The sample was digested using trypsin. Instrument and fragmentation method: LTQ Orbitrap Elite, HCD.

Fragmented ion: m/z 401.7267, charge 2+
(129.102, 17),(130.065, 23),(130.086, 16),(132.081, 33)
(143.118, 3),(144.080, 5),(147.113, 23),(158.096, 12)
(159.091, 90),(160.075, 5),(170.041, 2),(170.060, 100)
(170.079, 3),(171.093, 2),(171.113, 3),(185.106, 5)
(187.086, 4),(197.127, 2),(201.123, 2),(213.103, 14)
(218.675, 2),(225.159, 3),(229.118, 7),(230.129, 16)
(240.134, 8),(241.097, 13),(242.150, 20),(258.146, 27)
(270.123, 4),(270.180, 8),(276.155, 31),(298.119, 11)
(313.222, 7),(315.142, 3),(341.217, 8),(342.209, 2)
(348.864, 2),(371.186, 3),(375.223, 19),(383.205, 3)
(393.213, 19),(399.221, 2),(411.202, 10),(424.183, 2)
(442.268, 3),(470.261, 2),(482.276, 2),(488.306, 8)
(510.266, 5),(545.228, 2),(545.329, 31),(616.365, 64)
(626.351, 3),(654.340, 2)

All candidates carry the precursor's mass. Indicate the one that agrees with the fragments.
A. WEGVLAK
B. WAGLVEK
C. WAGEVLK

B
Matched b and y ion counts: 2 for A, 7 for B and 5 for C.

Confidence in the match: firm, 99%
Ion assignments:
- 147.113: y1
- 276.155: y2
- 375.223: y3
- 488.306: y4
- 545.329: y5
- 616.365: y6
- 315.142: b3
- 129.102: y1-H2O
- 130.086: y1-NH3
- 258.146: y2-H2O
- 230.129: a2
- 393.213: precursor-NH3++
- 143.118: int GL-CO
- 171.113: int GL
- 201.123: int VE-CO
- 229.118: int VE
- 242.150: int AGL
- 270.180: int GLV
- 341.217: int AGLV
- 399.221: int GLVE
- 159.091: immonium W